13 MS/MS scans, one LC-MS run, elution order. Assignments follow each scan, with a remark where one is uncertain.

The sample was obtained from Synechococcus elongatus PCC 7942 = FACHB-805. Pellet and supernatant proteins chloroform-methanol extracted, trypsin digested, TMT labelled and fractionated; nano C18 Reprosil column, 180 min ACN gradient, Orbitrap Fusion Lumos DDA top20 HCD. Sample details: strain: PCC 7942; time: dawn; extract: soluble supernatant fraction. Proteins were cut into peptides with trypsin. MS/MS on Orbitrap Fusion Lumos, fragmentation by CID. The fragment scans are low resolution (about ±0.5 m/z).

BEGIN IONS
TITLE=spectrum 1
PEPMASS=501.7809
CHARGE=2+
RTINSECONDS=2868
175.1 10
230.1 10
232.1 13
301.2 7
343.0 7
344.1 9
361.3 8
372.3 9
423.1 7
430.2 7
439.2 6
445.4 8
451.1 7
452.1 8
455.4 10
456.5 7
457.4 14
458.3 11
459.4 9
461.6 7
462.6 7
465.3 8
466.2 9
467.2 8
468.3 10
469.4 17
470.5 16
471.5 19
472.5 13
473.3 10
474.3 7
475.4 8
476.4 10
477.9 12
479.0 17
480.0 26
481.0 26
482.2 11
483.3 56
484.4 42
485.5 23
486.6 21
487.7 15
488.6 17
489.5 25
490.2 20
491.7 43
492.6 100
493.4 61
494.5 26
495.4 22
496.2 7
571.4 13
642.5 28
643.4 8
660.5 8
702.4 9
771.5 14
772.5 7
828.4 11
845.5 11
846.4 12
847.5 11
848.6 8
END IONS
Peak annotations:
y1+ +R	175.1
y2+ +G	232.1
y3+ +Q(deam)	361.3
y7+	702.4
b1+ +(tmt)-A	301.2
b2+ +A	372.3
b4+ +QA	571.4
b5+ +A	642.5
b6+ +Q(deam)	771.5
b7+ +G	828.4
b3-NH3+	483.3
y3-NH3+ or a2+	344.1
p-H2O++	492.6
b5+ 13C	643.4
b6+ 13C	772.5
Best candidate: (tmt)-AAQAAQ(deam)GR
Confidence: 99%
Could also be: none in contention

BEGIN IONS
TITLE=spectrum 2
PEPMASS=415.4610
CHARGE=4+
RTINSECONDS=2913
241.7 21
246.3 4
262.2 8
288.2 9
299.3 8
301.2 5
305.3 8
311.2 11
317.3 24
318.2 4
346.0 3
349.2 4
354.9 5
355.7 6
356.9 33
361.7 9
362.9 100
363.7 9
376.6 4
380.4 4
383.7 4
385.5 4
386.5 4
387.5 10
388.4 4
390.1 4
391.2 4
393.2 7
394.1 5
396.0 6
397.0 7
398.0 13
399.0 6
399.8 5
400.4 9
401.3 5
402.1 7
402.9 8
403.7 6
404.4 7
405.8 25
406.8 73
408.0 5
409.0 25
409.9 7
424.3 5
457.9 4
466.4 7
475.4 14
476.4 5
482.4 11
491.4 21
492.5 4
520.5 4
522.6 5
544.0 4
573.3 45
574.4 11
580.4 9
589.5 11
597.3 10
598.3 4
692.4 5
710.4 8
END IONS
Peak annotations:
y2+ +LR	288.2
y4+ +GH	482.4
y4++	241.7
y5+ +N(deam)	597.3
y7++ +SQ	406.8
y8++ +H	475.4
y8+++	317.3
b3+ +(tmt)-EVD	573.3
b4+ +H	710.4
b8++	589.5
b4-H2O+	692.4
y9+++ or y6++	362.9
b3+ 13C	574.4
y5+ 13C	598.3
Best candidate: (tmt)-EVDHHSQN(deam)GHLR
Confidence: 99%
Could also be: none in contention

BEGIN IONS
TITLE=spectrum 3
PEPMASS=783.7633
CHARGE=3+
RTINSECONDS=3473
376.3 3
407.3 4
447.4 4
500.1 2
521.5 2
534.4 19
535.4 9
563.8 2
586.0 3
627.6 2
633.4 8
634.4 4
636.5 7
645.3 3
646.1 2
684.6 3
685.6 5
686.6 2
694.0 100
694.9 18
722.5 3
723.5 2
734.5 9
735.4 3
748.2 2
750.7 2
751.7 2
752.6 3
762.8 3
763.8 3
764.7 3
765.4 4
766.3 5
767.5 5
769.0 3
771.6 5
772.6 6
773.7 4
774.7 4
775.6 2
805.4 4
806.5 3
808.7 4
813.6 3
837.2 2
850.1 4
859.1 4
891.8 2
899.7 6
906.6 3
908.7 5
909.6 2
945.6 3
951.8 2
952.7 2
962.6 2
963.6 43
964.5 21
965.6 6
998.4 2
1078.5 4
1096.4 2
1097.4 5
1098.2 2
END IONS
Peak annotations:
y1+ +K(tmt)	376.3
y2+ +A	447.4
y3+ +S	534.4
y4+ +V	633.4
y5+ +T	734.5
y7+ +TA	906.6
y8+ +G	963.6
y9+ +N(deam)	1078.5
y14++	769.0
b11++	694.0
y4+ 13C	634.4
y5+ 13C	735.4
y8+ 13C	964.5
Best candidate: (tmt)-RGQIEGQATTN(deam)GTATVSAK(tmt)
Confidence: 99%
Could also be: none in contention

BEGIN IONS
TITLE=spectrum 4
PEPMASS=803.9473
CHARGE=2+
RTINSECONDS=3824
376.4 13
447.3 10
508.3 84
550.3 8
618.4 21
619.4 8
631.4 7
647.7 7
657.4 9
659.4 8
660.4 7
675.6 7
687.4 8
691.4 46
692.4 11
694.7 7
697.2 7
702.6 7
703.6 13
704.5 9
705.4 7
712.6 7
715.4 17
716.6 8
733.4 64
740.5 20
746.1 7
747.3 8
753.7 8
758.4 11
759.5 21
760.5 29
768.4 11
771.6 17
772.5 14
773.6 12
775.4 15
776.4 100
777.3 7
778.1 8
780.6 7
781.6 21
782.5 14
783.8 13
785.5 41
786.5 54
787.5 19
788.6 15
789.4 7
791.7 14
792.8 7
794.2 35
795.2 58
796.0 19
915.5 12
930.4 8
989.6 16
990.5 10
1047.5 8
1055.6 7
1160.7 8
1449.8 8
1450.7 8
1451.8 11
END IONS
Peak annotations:
y1+ +K(tmt)	376.4
y2+ +A	447.3
y4+ +AI	631.4
y5+ +Q	759.5
y7+ +ET	989.6
b3+ +(tmt)-C(cam)LD	618.4
b4+ +E	747.3
b7+ +TQA	1047.5
b8+ +I	1160.7
p-H2O++	795.2
b3+ 13C	619.4
y7+ 13C	990.5
Best candidate: (tmt)-C(cam)LDETQAIAK(tmt)
Confidence: 85%
Could also be: none in contention

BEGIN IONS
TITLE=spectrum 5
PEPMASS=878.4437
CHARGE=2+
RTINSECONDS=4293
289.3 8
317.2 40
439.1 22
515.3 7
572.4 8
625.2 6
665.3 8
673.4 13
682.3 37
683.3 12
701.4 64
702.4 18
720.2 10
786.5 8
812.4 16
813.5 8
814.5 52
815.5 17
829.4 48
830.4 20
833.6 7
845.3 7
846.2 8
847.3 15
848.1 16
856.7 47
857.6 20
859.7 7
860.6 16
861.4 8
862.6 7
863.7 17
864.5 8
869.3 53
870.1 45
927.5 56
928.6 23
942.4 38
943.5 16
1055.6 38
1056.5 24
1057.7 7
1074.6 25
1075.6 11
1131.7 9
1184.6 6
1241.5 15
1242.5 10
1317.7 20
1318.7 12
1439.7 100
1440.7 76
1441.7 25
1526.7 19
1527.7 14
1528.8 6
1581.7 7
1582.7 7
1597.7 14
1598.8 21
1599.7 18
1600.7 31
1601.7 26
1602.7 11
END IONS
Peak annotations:
y3+ +TM(diox)R	439.1
y5+ +GE	625.2
y6+ +G	682.3
y7+ +F	829.4
y8+ +I	942.4
y9+ +I	1055.6
y10+ +E	1184.6
y11+ +G	1241.5
y13+ +PT	1439.7
b1+ +(tmt)-S	317.2
b3+ +PT	515.3
b4+ +G	572.4
b5+ +E	701.4
b6+ +I	814.5
b7+ +I	927.5
b8+ +F	1074.6
b9+ +G	1131.7
b11+ +GE	1317.7
b13+ +TM(diox)	1581.7
y6-NH3+	665.3
y7-NH3+	812.4
a1+	289.3
a5+	673.4
a6+	786.5
p-H2O++	869.3
b5+ 13C	702.4
y7-NH3+ 13C	813.5
b6+ 13C	815.5
y7+ 13C	830.4
b7+ 13C	928.6
y8+ 13C	943.5
y9+ 13C	1056.5
b8+ 13C	1075.6
y11+ 13C	1242.5
b11+ 13C	1318.7
y13+ 13C	1440.7
b13+ 13C	1582.7
Best candidate: (tmt)-SPTGEIIFGGETM(diox)R
Confidence: 85%
Could also be: none in contention

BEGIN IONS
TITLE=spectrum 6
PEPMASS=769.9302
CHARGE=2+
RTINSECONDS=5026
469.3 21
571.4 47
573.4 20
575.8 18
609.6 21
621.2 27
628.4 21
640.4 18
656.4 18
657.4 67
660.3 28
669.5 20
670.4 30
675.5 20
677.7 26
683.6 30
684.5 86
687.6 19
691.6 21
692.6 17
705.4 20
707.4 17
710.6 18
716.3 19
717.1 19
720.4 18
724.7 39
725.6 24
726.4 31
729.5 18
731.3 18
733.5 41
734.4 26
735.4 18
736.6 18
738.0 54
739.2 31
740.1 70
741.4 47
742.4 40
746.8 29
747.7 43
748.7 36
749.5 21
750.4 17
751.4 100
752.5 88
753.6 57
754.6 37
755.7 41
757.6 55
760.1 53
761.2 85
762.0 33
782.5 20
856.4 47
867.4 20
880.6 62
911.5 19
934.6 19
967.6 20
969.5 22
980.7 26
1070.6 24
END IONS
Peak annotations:
y3+ +FFR	469.3
y5+ +AE	669.5
y6+ +I	782.5
y7+ +E	911.5
b3+ +(tmt)-RLE	628.4
b4+ +E	757.6
b7+ +IAE	1070.6
a4+	729.5
p-H2O++	761.2
Best candidate: (tmt)-RLEEIAEFFR
Confidence: 50%
Could also be: none in contention

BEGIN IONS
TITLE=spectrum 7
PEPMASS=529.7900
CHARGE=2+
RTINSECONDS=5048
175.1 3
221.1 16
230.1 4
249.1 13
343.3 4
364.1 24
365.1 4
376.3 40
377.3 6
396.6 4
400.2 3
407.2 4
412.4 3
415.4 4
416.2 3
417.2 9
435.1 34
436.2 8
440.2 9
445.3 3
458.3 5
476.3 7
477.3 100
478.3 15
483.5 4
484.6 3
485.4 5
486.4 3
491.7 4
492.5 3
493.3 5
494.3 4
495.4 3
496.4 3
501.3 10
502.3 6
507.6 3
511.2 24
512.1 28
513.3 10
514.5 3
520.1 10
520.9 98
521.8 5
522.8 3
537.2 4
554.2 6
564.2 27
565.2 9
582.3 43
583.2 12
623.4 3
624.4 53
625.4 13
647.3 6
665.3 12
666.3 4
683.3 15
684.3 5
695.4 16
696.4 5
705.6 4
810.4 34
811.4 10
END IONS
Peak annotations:
y1+ +K(tmt)	376.3
y2+ +T	477.3
y3+ +F	624.4
y4+ +A	695.4
y5+ +D	810.4
b2+ +TF	249.1
b3+ +D	364.1
b4+ +A	435.1
b5+ +F	582.3
b6+ +T	683.3
b4-H2O+	417.2
b5-H2O+	564.2
b6-H2O+	665.3
a2+	221.1
a4+	407.2
a5+	554.2
p-H2O++	520.9
b3+ 13C	365.1
y1+ 13C	377.3
b4+ 13C	436.2
y2+ 13C	478.3
b5-H2O+ 13C	565.2
b5+ 13C	583.2
y3+ 13C	625.4
b6-H2O+ 13C	666.3
b6+ 13C	684.3
y4+ 13C	696.4
y5+ 13C	811.4
Best candidate: TFDAFTK(tmt)
Confidence: 98%
Could also be: none in contention

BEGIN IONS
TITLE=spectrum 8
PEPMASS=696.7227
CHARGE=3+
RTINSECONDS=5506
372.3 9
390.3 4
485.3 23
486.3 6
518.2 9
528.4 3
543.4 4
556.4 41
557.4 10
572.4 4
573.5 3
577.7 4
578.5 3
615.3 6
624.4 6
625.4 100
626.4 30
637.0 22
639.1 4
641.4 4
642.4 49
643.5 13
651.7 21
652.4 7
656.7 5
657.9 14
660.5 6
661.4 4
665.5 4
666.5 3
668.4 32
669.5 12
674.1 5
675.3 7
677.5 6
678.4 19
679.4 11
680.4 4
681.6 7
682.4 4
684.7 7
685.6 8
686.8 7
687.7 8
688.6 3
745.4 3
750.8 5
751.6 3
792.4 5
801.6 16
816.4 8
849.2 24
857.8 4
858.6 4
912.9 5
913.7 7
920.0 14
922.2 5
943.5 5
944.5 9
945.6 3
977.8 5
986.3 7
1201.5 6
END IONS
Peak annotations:
y7+	816.4
b3+ +(tmt)-SLL	543.4
b4+ +V	642.4
b9++	637.0
b12++ +NNT	801.6
b14++ +LQ	922.2
b4-H2O+	624.4
b13-H2O++	849.2
b4+ 13C	643.5
Best candidate: (tmt)-SLLVPYEQLNNTLQQV
Confidence: 60%
Could also be: none in contention

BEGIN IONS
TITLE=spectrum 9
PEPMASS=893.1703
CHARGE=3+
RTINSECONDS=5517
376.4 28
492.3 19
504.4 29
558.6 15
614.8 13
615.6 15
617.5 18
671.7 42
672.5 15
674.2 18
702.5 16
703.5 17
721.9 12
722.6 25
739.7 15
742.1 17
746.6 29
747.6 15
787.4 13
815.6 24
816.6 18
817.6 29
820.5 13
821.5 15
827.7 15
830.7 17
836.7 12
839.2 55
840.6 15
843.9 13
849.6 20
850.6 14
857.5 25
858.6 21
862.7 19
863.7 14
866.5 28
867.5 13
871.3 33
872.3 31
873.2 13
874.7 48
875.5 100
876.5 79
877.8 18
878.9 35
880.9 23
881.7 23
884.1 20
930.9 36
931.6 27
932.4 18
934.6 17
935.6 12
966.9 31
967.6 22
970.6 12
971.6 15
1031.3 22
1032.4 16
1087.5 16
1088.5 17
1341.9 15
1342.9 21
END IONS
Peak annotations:
y1+ +K(tmt)	376.4
y2+ +Q	504.4
y3+ +L	617.5
y4+ +E	746.6
y5+ +A	817.6
b5+	821.5
b6+ +I	934.6
b11++	739.7
b13++ +QA	839.2
b14++ +A	874.7
b16++ +LA	966.9
b17++ +E	1031.3
b15++ or y6+	930.9
y4+ 13C	747.6
b6+ 13C	935.6
Best candidate: (tmt)-TFPVFIN(deam)QTQAQAALAELQK(tmt)
Confidence: 35%
Could also be: (tmt)-TFPVFINQTQAQ(deam)AALAELQK(tmt) 20%; (tmt)-TFPVFINQTQ(deam)AQAALAELQK(tmt) 15%; (tmt)-TFPVFINQ(deam)TQAQAALAELQK(tmt) 10%
The fragments leave the site open.

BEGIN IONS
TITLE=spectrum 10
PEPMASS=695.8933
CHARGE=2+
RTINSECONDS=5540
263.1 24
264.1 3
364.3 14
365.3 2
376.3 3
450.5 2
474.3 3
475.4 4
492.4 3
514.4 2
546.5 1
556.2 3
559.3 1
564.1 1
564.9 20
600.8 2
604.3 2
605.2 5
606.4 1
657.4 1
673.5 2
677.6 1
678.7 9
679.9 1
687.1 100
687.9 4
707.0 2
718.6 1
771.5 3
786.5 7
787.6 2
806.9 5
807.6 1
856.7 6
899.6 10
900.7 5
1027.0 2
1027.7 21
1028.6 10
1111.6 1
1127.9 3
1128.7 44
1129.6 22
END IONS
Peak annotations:
y2+ +PF	263.1
y3+ +T	364.3
y4+ +Q	492.4
y5+ +L	605.2
b3+ +(tmt)-DTL	559.3
b4+ +N	673.5
b5+ +L	786.5
b6+ +L	899.6
b7+ +Q	1027.7
b8+ +T	1128.7
y4-H2O+	474.3
y4-NH3+	475.4
b8-NH3+	1111.6
p-H2O++	687.1
y3+ 13C	365.3
y5+ 13C	606.4
b5+ 13C	787.6
b6+ 13C	900.7
b8+ 13C	1129.6
Best candidate: (tmt)-DTLNLLQTPF
Confidence: 99%
Could also be: none in contention

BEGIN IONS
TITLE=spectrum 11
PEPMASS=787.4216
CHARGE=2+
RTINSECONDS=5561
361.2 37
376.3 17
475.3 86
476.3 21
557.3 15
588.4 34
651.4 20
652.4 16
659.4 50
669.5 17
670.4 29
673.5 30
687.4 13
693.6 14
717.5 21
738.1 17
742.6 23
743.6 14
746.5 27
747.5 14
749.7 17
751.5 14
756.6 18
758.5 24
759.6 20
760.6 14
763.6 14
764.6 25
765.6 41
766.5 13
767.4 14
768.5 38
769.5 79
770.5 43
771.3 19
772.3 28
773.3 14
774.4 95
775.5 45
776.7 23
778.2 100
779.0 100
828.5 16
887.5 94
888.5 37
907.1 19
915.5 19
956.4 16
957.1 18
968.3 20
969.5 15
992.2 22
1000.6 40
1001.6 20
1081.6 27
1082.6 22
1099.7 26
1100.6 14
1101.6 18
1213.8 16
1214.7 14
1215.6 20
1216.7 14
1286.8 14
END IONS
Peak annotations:
y2+ +WR	361.2
y3+ +N	475.3
y4+ +L	588.4
y5+ +A	659.4
y6+ +D	774.4
y7+ +L	887.5
y8+ +L	1000.6
y9+ +T	1101.6
y10+ +N	1215.6
y11+ +A	1286.8
y12++ +V	693.6
b7+	687.4
b9+ +LD	915.5
b11+ +AL	1099.7
b12+ +N	1213.8
b6-NH3+	557.3
b7-H2O+	669.5
b7-NH3+	670.4
b11-H2O+	1081.6
p-H2O++	778.2
y3+ 13C	476.3
y6+ 13C	775.5
y7+ 13C	888.5
y8+ 13C	1001.6
b11+ 13C	1100.6
b12+ 13C	1214.7
y10+ 13C	1216.7
Best candidate: STVANTLLDALNWR
Confidence: 99%
Could also be: none in contention

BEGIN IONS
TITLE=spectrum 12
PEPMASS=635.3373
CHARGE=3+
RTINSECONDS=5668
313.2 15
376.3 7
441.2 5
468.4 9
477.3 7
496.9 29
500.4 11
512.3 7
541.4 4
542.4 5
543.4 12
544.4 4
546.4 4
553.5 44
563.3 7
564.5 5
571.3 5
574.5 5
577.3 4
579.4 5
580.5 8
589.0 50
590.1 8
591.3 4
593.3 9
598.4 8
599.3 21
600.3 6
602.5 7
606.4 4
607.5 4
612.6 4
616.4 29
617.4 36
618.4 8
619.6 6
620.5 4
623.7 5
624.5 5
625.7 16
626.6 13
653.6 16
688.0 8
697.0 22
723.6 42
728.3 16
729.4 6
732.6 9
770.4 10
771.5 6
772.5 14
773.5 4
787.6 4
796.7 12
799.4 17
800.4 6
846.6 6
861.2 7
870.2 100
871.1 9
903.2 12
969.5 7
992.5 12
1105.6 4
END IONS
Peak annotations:
y2+ +FF	313.2
y3+ +Q	441.2
y4+ +A	512.3
y5+ +S	599.3
y6+ +E	728.3
y7+ +A	799.4
y9+ +GL	969.5
b3+ +(tmt)-VTI	543.4
b5+ +TQ	772.5
b6++ +Y	468.4
b7+ +G	992.5
b7++	496.9
b8+ +L	1105.6
b8++	553.5
b9++ +A	589.0
b10++ +E	653.6
b11++ +S	697.0
b12++ +A	732.6
b13++ +Q	796.7
b14++ +F	870.2
b11-H2O++	688.0
b12-H2O++	723.6
a4+	616.4
y5+ 13C	600.3
y6+ 13C	729.4
b5+ 13C	773.5
y7+ 13C	800.4
Best candidate: (tmt)-VTITQYGLAESAQFF
Confidence: 90%
Could also be: none in contention

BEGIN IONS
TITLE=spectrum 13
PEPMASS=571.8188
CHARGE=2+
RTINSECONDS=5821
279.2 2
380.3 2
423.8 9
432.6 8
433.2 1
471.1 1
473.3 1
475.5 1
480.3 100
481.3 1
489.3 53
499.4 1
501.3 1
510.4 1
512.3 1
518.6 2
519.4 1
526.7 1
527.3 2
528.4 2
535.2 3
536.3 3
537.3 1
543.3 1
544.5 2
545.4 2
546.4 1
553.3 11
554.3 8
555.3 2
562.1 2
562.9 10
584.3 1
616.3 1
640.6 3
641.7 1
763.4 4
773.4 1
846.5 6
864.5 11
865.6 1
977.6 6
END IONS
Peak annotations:
y2+ +LF	279.2
y4+ +FT	527.3
b5+	763.4
b6+ +T	864.5
b7+ +L	977.6
b6-H2O+	846.5
p-H2O++	562.9
b6+ 13C	865.6
Best candidate: (tmt)-ADLSFTLF
Confidence: 80%
Could also be: none in contention